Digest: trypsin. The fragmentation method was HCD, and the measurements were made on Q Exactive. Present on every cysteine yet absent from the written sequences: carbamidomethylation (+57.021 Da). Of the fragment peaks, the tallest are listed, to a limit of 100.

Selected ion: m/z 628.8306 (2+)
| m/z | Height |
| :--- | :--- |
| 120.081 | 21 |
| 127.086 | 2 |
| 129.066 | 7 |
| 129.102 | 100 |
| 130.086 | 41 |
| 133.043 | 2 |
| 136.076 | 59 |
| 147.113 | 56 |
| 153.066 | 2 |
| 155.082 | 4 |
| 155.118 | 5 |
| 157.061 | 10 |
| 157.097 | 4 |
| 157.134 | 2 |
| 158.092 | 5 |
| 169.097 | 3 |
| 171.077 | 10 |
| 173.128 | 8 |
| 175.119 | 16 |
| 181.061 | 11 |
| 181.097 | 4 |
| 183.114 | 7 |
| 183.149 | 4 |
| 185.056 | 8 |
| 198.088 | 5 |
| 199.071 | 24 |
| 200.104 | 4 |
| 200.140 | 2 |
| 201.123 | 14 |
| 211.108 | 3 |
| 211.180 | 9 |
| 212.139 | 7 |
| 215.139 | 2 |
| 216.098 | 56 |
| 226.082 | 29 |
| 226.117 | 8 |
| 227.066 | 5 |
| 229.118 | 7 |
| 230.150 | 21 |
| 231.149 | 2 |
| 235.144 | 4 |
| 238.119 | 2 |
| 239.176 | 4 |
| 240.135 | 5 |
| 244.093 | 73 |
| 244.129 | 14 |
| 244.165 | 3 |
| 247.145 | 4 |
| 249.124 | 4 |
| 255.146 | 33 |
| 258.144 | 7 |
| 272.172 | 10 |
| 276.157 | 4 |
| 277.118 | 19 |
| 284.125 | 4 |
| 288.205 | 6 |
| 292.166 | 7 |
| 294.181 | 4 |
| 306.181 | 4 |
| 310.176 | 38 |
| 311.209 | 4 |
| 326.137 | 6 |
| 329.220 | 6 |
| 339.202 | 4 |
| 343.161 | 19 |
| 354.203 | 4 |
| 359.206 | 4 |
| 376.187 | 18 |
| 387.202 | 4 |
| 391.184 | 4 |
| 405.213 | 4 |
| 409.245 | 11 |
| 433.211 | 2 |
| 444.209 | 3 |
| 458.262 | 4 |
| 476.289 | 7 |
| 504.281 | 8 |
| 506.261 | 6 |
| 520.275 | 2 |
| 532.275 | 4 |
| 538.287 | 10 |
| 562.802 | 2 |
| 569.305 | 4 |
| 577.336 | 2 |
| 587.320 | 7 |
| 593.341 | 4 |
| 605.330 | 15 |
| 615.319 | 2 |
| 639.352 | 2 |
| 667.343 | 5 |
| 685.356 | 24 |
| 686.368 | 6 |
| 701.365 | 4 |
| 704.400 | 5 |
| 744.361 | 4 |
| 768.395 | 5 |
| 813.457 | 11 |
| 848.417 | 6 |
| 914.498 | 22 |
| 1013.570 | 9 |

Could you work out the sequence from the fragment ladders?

The 2+ precursor at m/z 628.8306 corresponds to a neutral mass of 1255.647 Da.

y series | from C-terminus | start H2O + H+ (19.018):
y1 147.113: +128.095 = K
y2 310.176: +163.063 = Y
y3 409.245: +99.069 = V
y4 538.287: +129.042 = E
y5 685.356: +147.069 = F
y6 813.457: +128.101 = K
y7 914.498: +101.041 = T
y8 1013.570: +99.072 = V
What remains between the final y ion and the whole peptide (MH+)? 243.08 = possibly D + Q, or E + N, or G + W

b series, read from the N-terminus, starting from a proton (1.007):
b2 244.093: +243.086 = possibly D + Q, or E + N, or G + W
b3 343.161: +99.068 = V
b4 444.209: +101.048 = T
b? 848.417: +404.208 = a stretch that the mass alone does not identify
Delta (MH+ - H2O - last b): 390.23 = a stretch that the mass alone does not identify

Result: [gap 243.086]VTKFEVYK, incomplete where a mass is shown.

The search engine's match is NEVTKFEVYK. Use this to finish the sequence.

NE weighs 243.086, for the gap of 243.086.
Peptide mass: 1255.645 Da (calculated).

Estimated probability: 0.99
Marked peaks: 147.113 -> y1, 310.176 -> y2, 409.245 -> y3, 538.287 -> y4, 685.356 -> y5, 813.457 -> y6, 914.498 -> y7, 1013.570 -> y8, 244.093 -> b2, 343.161 -> b3, 444.209 -> b4, 848.417 -> b7, 129.102 -> y1-H2O, 130.086 -> y1-NH3, 292.166 -> y2-H2O, 520.275 -> y4-H2O, 667.343 -> y5-H2O, 562.802 -> y9-H2O 2+, 226.082 -> b2-H2O, 227.066 -> b2-NH3, 326.137 -> b3-NH3, 701.365 -> b6-H2O, 216.098 -> a2, 173.128 -> int VT-CO, 183.114 -> int VT-H2O, 201.123 -> int VT, 211.108 -> int EV-H2O, 212.139 -> int TK-H2O, 229.118 -> int EV, 230.150 -> int TK, 249.124 -> int FE-CO, 277.118 -> int FE, 311.209 -> int VTK-H2O, 329.220 -> int VTK, 376.187 -> int FEV, 387.202 -> int KFE-H2O, 405.213 -> int KFE, 458.262 -> int EVTK, 476.289 -> int VTKF, 504.281 -> int KFEV, 506.261 -> int TKFE, 120.081 -> imm F, 136.076 -> imm Y